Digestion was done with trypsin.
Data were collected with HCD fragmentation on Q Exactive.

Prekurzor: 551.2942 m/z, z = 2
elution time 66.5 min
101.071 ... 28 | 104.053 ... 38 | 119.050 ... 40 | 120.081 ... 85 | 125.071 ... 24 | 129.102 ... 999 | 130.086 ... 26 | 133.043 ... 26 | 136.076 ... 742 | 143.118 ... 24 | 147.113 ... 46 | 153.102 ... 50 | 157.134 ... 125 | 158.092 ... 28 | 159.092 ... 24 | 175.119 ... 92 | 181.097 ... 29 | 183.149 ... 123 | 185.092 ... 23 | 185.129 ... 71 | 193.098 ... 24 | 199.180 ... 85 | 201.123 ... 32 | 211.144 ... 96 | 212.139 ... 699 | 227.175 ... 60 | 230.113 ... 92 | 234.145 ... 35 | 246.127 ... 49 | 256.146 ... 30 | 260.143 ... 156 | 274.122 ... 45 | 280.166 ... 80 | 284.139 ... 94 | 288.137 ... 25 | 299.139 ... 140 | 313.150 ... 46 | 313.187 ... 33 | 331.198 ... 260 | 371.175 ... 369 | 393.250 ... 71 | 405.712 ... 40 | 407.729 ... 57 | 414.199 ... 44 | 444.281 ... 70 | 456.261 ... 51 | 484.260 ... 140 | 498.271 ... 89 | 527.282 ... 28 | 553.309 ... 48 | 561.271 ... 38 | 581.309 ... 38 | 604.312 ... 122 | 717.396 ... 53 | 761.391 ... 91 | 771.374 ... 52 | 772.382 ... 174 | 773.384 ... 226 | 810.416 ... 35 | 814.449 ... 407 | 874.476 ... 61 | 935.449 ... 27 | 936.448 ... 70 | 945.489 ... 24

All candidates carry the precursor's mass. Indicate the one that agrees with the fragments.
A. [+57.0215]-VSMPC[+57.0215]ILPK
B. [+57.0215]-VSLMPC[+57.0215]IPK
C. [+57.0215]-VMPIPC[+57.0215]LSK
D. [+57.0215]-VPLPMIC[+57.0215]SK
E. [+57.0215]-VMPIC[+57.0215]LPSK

Selected: E, [+57.0215]-VMPIC[+57.0215]LPSK. Compare the matched b and y ions: 2 for A, 2 for B, 9 for C, 3 for D and 11 for E.

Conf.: 0.90
Matched peaks:
ion	m/z
imm. M	104.053
a1	129.102
y1-NH3	130.086
imm. C(cam)	133.043
y1	147.113
y2	234.145
a2	260.143
b2	288.137
y3-H2O	313.187
y3	331.198
int. PIC[+57.0215]	371.175
y7²⁺	407.729
y4	444.281
int. PIC[+57.0215]L	484.260
b4	498.271
int. PIC[+57.0215]LP	581.309
y5	604.312
y6	717.396
y7	814.449
y8	945.489